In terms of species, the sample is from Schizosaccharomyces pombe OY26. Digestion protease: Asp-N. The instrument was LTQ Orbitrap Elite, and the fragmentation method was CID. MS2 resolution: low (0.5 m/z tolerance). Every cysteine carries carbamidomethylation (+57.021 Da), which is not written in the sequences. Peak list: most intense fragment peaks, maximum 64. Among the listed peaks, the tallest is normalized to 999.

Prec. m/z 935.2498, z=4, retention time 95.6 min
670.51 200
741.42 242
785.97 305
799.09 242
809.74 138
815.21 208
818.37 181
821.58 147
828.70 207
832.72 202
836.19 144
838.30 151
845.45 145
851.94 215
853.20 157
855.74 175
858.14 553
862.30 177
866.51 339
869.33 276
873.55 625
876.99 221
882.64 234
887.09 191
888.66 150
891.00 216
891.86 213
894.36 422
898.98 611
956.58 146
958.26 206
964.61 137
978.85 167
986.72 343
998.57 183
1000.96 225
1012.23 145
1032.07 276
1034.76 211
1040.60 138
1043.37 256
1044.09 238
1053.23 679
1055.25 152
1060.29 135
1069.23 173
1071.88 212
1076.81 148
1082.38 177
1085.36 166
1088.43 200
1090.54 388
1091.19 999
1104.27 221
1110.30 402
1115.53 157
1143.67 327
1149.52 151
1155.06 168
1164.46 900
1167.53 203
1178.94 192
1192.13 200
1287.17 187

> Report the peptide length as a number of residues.
Length: 35 residues.

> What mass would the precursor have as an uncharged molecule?
3736.970 Da, obtained as 4 × (m/z − 1.00728).

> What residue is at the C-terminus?
That is glutamate (E).

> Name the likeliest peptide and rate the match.
DLTVKLAKPTNYEDIKAAIKAASEGPM(ox)KGVLGYTE
Posterior probability: 0.99

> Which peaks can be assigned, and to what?
b7 (741.42); b22^3 (785.97); b24^3 (858.14); y8 (866.51); b8 (869.33); b18^2 (986.72); b30^3 (1053.23); b31^3 (1090.54); y10 (1110.30); y11 (1167.53)

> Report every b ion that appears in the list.
b7, b8, b18, b22, b24, b30 and b31.

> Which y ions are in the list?
y8, y10 and y11.

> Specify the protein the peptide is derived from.
Glyceraldehyde-3-phosphate dehydrogenase 2 (gpd3, O43026), residues 244 to 278 (shared; other genes: 1).

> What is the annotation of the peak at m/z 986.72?
The peak at m/z 986.72 belongs to b18^2, i.e. the first 18 residues (DLTVKLAKPTNYEDIKAA), charge 2+.